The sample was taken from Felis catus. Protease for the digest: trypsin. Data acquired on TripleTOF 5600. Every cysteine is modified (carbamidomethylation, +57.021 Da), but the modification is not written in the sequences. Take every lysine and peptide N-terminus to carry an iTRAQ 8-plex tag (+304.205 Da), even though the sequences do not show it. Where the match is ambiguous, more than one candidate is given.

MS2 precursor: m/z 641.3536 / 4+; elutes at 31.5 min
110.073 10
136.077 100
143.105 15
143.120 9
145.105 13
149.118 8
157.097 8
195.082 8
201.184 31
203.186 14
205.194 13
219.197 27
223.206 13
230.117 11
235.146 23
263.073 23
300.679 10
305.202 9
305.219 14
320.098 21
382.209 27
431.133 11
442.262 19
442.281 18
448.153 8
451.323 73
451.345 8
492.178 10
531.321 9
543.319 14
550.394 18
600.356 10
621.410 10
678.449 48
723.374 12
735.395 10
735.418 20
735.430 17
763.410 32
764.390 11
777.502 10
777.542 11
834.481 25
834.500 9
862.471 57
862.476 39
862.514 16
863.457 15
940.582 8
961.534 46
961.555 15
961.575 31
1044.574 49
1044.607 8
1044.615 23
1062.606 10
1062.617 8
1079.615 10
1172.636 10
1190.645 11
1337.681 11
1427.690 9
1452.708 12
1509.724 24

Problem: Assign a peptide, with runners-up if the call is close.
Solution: HTGYVVTQM(+15.99)DGLYVGAVK [near certain]

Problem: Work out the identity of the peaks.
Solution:
| m/z | ion |
|---|---|
| 136.077 | imm Y |
| 451.323 | y1 |
| 862.471 | b5 |
| 1044.574 | b7-H2O |
| 678.449 | y4 |
| 961.534 | b6 |
| 763.410 | b4 |
| 382.209 | b4^2 |
| 834.481 | a5 |
| 1509.724 | b11 |
| 550.394 | y2 |
| 543.319 | b2 |
| 1452.708 | b10 |
| 1337.681 | b9 |
| 1190.645 | b8 |
| 110.073 | imm H |
| 777.502 | y5 |
| 1062.606 | b7 |
| 300.679 | b3^2 |
| 1172.636 | b8-H2O |
| 492.178 | internal TQM(+15.99)D |
| 940.582 | y6 |
| 448.153 | internal QM(+15.99)DG |
| 157.097 | internal VG |

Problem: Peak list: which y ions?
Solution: y1, y2, y4, y5 and y6.

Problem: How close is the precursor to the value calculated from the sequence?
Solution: The calculated m/z equals 641.3516; accordingly, the error equals +3.1 ppm.

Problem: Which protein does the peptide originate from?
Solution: Phospholipase B-like (PLBD1, A0ABI7ZFE1), residues 179 to 196.